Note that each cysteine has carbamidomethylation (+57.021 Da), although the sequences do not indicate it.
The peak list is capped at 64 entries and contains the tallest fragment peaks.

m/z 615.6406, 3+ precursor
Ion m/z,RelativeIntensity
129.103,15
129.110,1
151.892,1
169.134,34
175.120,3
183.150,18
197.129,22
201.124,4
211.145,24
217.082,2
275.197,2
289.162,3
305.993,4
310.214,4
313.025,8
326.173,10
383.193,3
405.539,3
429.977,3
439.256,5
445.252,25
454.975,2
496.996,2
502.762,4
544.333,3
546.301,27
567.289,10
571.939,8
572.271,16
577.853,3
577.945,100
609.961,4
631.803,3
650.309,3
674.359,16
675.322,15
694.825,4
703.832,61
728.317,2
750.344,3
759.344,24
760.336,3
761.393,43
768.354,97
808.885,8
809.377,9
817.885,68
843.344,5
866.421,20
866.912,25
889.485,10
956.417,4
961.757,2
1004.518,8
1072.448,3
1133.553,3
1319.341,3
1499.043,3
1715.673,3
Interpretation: LPVEGSEEDKSQTGVNR (prob. 0.99)
Mods: none
Species: Homo sapiens
Stretches of unproven order: G14-V15
Peak annotations:
m/z 169.13: int. PV-CO
m/z 175.12: y1
m/z 183.15: a2
m/z 197.13: int. PV
m/z 211.15: b2
m/z 217.08: int. SE
m/z 289.16: y2
m/z 310.21: b3
m/z 326.17: int. PVE
m/z 383.19: int. PVEG
m/z 439.26: b4
m/z 445.25: y4
m/z 502.76: y9++
m/z 546.30: y5
m/z 567.29: y10++
m/z 577.95: y16+++
m/z 609.96: precursor-NH3+++
m/z 631.80: y11++
m/z 650.31: b12++
m/z 674.36: y6
m/z 675.32: y12++
m/z 694.83: y13-H2O++
m/z 703.83: y13++
m/z 759.34: y14-H2O++
m/z 761.39: y7
m/z 768.35: y14++
m/z 808.89: y15-H2O++
m/z 809.38: y15-NH3++
m/z 817.89: y15++
m/z 866.42: y16++
m/z 889.49: y8
m/z 956.42: b9
m/z 1004.52: y9
m/z 1133.55: y10

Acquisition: The sample was taken from Homo sapiens. Proteolysis was carried out with trypsin. For these spectra the fragmentation method was HCD.